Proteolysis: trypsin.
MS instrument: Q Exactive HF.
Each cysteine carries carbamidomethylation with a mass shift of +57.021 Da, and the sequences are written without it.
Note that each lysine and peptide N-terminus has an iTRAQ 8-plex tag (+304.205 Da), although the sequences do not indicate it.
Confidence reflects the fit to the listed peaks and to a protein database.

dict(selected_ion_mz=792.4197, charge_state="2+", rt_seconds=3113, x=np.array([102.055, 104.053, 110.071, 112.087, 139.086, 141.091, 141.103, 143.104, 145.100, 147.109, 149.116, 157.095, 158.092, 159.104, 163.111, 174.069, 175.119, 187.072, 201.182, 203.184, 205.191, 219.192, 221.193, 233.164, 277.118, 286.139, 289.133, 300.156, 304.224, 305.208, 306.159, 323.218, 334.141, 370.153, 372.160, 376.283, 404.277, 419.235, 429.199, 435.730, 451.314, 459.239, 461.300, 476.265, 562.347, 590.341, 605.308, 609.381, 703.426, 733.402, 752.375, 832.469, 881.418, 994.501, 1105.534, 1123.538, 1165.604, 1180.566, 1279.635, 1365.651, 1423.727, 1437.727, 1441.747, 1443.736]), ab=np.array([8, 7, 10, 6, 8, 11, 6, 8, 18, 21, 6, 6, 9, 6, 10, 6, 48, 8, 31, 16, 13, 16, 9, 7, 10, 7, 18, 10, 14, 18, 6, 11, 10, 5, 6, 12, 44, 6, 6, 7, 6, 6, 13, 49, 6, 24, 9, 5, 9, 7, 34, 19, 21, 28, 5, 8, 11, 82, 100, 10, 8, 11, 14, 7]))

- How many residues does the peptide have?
  It contains 11 residues.

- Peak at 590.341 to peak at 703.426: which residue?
  Measured gap 113.085 versus residue mass 113.084: a match to leucine or isoleucine (L/I).

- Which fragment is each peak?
  y1 (175.119), y2 (306.159), y4 (476.265), y5 (605.308), y6 (752.375), y7 (881.418), y8 (994.501), y9 (1123.538), y10 (1180.566), b1 (404.277), b2 (461.300), b3 (590.341), b4 (703.426), b5 (832.469), b8 (1165.604), y1-NH3 (158.092), y2-NH3 (289.133), y4-NH3 (459.239), y9-H2O (1105.534), a1 (376.283), a3 (562.347), int. GE (187.072), int. EF (277.118), int. GEI (300.156), int. FEG (334.141), int. GEIE (429.199), imm. E (102.055), imm. M (104.053), imm. R-NH3 (112.087)

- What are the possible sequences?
  VGEIEFEGLMR, probability 99%

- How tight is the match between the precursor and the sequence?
  Theoretical m/z = 792.4239, thus error = -5.3 ppm.

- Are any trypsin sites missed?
  Zero.